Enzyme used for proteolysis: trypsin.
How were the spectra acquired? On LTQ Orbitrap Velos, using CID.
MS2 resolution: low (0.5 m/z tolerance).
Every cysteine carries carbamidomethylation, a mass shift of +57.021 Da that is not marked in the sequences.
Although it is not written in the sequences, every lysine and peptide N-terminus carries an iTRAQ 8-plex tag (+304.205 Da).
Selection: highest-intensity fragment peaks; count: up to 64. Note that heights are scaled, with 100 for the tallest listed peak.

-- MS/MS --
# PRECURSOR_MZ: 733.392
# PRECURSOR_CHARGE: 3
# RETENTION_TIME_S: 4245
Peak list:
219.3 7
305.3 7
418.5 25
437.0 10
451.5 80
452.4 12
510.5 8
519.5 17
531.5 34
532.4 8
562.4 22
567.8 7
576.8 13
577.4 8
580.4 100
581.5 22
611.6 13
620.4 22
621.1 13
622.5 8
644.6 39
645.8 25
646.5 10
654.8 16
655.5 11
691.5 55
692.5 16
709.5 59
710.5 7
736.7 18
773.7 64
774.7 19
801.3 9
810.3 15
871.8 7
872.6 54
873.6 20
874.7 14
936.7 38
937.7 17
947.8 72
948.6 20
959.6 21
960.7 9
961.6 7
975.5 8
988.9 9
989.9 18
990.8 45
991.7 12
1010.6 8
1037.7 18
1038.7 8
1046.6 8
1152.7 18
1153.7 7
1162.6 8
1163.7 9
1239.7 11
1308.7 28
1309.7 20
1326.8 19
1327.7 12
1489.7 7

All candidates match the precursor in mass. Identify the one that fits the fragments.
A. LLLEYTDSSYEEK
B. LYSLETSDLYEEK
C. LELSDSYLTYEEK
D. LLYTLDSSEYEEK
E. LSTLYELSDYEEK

Final answer: A, LLLEYTDSSYEEK. Compare the matched b and y ions: 17 for A, 10 for B, 8 for C, 10 for D and 8 for E.

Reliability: very strong
Peak assignments:
m/z 580.4: y2
m/z 451.5: y1
m/z 773.7: b4
m/z 709.5: y3
m/z 691.5: y3-H2O
m/z 872.6: y4
m/z 644.6: b3
m/z 936.7: b5
m/z 531.5: b2
m/z 418.5: b1
m/z 562.4: y2-H2O
m/z 620.4: b8++
m/z 959.6: y5
m/z 873.6: y4 iso1
m/z 1326.8: b9
m/z 774.7: b4 iso1
m/z 736.7: b10-H2O++
m/z 1152.7: b7
m/z 1037.7: b6
m/z 937.7: b5 iso1
m/z 519.5: b6++
m/z 692.5: y3-H2O iso1
m/z 810.3: b11++
m/z 611.6: b8-H2O++
m/z 576.8: b7++
m/z 452.4: y1 iso1
m/z 1327.7: b9 iso1
m/z 1239.7: b8
m/z 437.0: y4++
m/z 801.3: b11-H2O++
m/z 960.7: y5 iso1
m/z 1038.7: b6 iso1
m/z 532.4: b2 iso1
m/z 510.5: b6-H2O++
m/z 1046.6: y6
m/z 567.8: b7-H2O++
m/z 710.5: y3 iso1
m/z 1153.7: b7 iso1